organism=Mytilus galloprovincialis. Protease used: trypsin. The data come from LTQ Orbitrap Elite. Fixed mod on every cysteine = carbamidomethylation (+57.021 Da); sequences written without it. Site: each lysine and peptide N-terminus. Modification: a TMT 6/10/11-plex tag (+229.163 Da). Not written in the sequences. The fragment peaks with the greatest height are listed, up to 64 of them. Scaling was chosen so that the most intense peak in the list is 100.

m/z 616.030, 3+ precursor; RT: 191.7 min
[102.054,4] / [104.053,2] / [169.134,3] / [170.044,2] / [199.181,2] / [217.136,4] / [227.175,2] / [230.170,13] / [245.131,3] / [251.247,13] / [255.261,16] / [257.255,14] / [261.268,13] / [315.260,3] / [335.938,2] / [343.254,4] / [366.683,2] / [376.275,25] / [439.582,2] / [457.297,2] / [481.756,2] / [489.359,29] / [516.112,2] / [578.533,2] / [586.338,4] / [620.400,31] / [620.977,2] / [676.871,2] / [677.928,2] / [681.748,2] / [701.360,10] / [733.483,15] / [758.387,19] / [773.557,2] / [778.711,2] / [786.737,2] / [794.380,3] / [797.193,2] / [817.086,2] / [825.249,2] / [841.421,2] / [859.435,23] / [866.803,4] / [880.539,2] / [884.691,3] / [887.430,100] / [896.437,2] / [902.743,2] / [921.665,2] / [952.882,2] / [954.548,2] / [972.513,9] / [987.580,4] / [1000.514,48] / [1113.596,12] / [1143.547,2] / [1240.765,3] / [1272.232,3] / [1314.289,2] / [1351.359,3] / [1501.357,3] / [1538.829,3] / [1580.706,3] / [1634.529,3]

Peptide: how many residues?
Residues: 12.

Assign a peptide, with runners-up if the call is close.
INEDGELLLMIK (prob. 0.99)

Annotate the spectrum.
b6 = 887.430; b7 = 1000.514; y3 = 620.400; y2 = 489.359; y1 = 376.275; a6 = 859.435; b5 = 758.387; y4 = 733.483; whole tag = 230.170; b8 = 1113.596; b4 = 701.360; a7 = 972.513; int. LM-CO = 217.136; b3 = 586.338; b1 = 343.254; Imm-E = 102.054; a1 = 315.260; int. LM = 245.131; Imm-M = 104.053; int. LL-CO = 199.181; b2 = 457.297; int. LL = 227.175

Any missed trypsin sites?
Missed cleavages: none.

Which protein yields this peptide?
Periplasmic divalent cation tolerance protein (MGAL_10B025491, A0A8B6HSX7), residues 83 to 94; the same sequence is also encoded elsewhere (other genes: 1).

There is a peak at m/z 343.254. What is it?
mz=343.254; ion=b1; description=the first residue (I), charge 1+

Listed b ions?
b1, b2, b3, b4, b5, b6, b7 and b8.